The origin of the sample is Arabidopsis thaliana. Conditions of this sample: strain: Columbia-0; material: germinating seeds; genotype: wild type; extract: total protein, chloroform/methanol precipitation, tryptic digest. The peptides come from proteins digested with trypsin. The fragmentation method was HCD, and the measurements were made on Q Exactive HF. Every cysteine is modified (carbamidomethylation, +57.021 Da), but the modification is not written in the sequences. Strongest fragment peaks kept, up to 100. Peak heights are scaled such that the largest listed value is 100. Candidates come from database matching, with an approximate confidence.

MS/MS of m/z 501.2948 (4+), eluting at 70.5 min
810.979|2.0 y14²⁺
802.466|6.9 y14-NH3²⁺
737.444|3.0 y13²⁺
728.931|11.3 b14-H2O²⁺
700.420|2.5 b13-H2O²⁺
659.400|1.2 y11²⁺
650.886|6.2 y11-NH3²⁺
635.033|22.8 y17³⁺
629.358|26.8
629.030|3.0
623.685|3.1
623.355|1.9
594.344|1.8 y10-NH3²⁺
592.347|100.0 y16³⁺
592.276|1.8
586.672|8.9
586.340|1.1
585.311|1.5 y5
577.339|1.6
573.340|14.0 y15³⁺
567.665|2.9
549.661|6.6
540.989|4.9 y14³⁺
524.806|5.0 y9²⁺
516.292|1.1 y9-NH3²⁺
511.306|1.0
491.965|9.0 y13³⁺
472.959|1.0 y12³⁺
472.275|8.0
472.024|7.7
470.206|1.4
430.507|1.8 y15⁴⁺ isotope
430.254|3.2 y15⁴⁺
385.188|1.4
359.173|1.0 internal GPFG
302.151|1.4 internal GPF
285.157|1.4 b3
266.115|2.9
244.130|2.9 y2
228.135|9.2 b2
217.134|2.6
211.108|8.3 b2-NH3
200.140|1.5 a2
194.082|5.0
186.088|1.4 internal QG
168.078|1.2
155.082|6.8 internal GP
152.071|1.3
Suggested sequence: VQGPFGVIRPPLRGQRPQ, probability 99%
Elemental formula: C90H148N30O22; Precursor mass error: +5.8 ppm; Share of listed intensity explained: 72%; Cleavages seen: 10 of 17; Neutral mass: 2001.150 Da